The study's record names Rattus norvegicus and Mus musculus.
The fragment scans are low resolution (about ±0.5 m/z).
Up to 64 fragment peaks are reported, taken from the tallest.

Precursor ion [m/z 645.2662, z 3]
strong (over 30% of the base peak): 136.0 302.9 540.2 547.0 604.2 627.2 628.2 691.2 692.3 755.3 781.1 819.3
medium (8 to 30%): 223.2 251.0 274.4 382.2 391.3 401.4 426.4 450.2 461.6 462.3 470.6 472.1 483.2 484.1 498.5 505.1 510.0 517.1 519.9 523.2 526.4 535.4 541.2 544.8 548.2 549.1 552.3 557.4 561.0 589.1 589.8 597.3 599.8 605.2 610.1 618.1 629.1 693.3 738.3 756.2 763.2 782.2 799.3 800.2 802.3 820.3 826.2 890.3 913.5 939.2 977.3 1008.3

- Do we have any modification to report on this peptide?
  Yes. Modification list: oxidation on M17.

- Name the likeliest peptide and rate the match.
  #1 YSGDSDSSASSAQSGPM[+15.9949]GAR | 99%

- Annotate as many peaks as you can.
  691.2: y7; 604.2: y6; 302.9: y3; 819.3: y8; 136.0: imm. Y; 781.1: b8-H2O; 547.0: y5; 820.3: y8 M+1; 605.2: y6 M+1; 939.2: b10-H2O; 450.2: y4; 799.3: b8; 890.3: y9; 782.2: b8-H2O M+1; 251.0: b2; 977.3: y10; 510.0: b5

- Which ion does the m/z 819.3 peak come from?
  The peak at m/z 819.3 comes from y8, that is, the last 8 residues (QSGPMGAR), charge 1+.

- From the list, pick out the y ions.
  y3, y4, y5, y6, y7, y8, y9 and y10.

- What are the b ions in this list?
  b2, b5 and b8.